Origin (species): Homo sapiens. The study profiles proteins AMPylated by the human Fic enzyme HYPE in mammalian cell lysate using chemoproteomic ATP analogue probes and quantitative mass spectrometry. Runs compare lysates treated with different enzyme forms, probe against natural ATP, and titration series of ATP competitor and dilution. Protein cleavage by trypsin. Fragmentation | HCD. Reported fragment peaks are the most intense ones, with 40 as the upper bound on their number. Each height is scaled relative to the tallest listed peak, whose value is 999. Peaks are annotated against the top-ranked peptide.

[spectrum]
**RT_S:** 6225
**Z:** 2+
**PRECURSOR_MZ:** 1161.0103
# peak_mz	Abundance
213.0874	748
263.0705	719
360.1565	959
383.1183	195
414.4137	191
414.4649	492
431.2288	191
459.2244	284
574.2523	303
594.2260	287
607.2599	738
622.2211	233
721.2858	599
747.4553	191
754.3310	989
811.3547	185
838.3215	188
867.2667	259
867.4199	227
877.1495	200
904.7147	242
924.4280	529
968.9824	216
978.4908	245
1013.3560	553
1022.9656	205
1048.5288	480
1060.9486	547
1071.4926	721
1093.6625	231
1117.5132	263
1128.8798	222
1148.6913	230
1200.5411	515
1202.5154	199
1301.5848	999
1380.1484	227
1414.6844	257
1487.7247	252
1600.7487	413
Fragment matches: y5 = 607.2599; y6 = 754.3310; y7 = 867.4199; y8 = 924.4280; y9 = 1071.4926; y10 = 1200.5411; y11 = 1301.5848; y12 = 1414.6844; y14 = 1600.7487; b2 = 263.0705; b5 = 622.2211; b6 = 721.2858; a5 = 594.2260; internal DP = 213.0874; internal PDF = 360.1565; internal PDFV = 459.2244; internal PDFVD = 574.2523
Matches:
1. M[Oxidation]DPDFVDALTEFGIFSEEDK, secure
PTMs: oxidation on M1
Formula: C103H149N21O38S
Mass error: -1.4 ppm
Share of listed intensity explained: 61%
Protein: Protein adenylyltransferase FICD (FICD, Q9BVA6)
Taxon: Homo sapiens
Neutral mass: 2320.006 Da
Order taken from the database: M1-D2, P3-F5, D7-A8, S16-K20